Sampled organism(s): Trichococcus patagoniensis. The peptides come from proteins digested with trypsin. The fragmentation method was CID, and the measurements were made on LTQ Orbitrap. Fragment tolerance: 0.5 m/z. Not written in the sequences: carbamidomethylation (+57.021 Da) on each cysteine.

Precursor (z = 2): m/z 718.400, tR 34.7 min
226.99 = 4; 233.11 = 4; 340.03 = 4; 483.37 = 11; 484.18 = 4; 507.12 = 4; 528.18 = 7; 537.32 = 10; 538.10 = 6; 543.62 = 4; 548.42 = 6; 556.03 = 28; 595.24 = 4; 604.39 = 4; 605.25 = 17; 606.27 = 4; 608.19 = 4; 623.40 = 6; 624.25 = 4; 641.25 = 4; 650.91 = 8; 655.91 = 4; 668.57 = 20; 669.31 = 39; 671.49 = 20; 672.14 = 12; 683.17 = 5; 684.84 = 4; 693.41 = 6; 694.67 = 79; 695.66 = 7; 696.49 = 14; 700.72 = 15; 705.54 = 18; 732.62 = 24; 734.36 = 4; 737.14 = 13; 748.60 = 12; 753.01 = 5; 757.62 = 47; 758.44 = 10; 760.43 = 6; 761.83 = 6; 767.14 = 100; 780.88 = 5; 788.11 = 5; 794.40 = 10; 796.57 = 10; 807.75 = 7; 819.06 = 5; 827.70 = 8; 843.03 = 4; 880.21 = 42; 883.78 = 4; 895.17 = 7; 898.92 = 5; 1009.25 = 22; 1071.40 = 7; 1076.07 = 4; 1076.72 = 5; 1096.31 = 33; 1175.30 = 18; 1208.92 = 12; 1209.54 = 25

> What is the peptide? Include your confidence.
IIISELPYM(+15.99)VNK - almost certain

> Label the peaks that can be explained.
  226.99 b2
  340.03 b3
  507.12 y4
  528.18 a5
  556.03 b5
  605.25 y10++
  641.25 a6
  669.31 b6
  767.14 y6
  880.21 y7
  1009.25 y8
  1096.31 y9
  1175.30 b10
  1209.54 y10

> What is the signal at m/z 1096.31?
Peak m/z 1096.31 -> y9: the last 9 residues (SELPYMVNK), charge 1+.

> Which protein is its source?
DNA gyrase subunit A (gyrA, A0A2T5IIJ2), residues 263 to 274.

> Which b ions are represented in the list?
b2, b3, b5, b6 and b10.